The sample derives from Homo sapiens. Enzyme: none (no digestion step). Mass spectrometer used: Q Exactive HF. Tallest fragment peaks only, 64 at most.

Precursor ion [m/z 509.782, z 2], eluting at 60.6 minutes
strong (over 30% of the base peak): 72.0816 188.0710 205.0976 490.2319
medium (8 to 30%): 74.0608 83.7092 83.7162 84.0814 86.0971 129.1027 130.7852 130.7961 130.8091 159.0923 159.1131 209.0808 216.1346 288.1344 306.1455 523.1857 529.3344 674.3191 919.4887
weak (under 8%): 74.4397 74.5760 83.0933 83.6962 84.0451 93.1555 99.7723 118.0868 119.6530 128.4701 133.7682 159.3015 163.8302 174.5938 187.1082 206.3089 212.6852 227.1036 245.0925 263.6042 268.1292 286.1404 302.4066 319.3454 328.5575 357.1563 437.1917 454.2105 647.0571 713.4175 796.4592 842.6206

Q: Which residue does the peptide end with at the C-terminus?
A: W, tryptophan.

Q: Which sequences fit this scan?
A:
* VSKTLPSTW (prob. 99%)

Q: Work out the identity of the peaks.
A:
m/z 72.08: imm. V
m/z 74.06: imm. T
m/z 84.08: imm. K-NH3
m/z 86.10: imm. L/I
m/z 159.09: imm. W
m/z 159.11: a2+
m/z 187.11: b2+
m/z 205.10: y1+
m/z 268.13: int(PST-H2O)
m/z 286.14: int(PST)
m/z 288.13: y2-H2O+
m/z 306.15: y2+
m/z 490.23: y4+
m/z 529.33: b5+
m/z 713.42: b7+
m/z 796.46: b8-H2O+
m/z 919.49: y8+

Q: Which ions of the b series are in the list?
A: b2, b5 and b7.

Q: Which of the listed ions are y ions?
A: y1, y2, y4 and y8.

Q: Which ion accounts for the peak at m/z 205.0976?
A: m/z 205.0976 = y1+; the last residue (W), charge 1+.